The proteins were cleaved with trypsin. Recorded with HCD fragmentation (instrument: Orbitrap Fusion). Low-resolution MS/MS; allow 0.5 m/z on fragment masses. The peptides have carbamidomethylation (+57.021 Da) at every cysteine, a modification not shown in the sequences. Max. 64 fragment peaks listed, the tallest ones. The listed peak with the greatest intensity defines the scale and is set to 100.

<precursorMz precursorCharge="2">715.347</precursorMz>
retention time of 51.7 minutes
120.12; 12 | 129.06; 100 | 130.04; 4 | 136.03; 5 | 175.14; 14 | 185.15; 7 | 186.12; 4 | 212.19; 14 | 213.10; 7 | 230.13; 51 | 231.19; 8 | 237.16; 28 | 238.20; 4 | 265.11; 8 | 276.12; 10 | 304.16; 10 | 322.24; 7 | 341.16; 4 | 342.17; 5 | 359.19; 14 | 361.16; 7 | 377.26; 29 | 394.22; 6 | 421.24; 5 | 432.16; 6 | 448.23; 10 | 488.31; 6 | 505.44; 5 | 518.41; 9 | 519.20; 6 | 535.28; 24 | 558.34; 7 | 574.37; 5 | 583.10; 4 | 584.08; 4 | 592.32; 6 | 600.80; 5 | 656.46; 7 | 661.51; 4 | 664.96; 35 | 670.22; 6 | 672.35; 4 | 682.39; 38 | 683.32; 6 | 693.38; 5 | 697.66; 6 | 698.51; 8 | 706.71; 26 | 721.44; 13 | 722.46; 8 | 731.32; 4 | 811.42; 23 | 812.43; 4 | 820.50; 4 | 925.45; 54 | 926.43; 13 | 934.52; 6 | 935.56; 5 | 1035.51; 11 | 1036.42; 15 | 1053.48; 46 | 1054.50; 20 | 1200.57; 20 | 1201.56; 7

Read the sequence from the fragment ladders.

The precursor ion (m/z 715.347, charge 2+) has a neutral mass of 1428.679 Da.

y ions read from the C-terminal end; the starting point is water plus a proton (19.018):
y1 175.14: +156.12 = R
y2 361.16: +186.02 = W
y3 448.23: +87.07 = S
y4 535.28: +87.05 = S
y5 682.39: +147.11 = F
y6 811.42: +129.03 = E
y7 925.45: +114.03 = N
y8 1053.48: +128.03 = K/Q
y9 1200.57: +147.09 = F
What remains between the final y ion and the whole peptide (MH+)? 229.12 = tentatively D + N, or K/Q + T, order unknown

Beginning at a proton (1.007), read the b ions from the N-terminus:
b2 230.13: +229.12 = tentatively D + N, or K/Q + T, order unknown
b3 377.26: +147.13 = F
b4 505.44: +128.18 = K/Q

These singly charged ions give only part of the sequence: (229.12 Da)F(K/Q)NEFSSWR.

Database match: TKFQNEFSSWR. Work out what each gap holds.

TK weighs 229.143, for the gap of 229.12.
Peptide mass: 1428.679 Da (calculated).

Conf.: firm
Identified fragments: 175.14 y1 | 361.16 y2 | 448.23 y3 | 535.28 y4 | 682.39 y5 | 811.42 y6 | 925.45 y7 | 1053.48 y8 | 1200.57 y9 | 600.80 y9²⁺ | 664.96 y10²⁺ | 230.13 b2 | 377.26 b3 | 505.44 b4 | 1035.51 y8-H2O | 1036.42 y8-NH3 | 518.41 y8-H2O²⁺ | 212.19 b2-H2O | 359.19 b3-H2O | 488.31 b4-NH3 | 731.32 b6-NH3 | 120.12 F immonium | 683.32 y5 iso1 | 812.43 y6 iso1 | 926.43 y7 iso1 | 1054.50 y8 iso1 | 1201.56 y9 iso1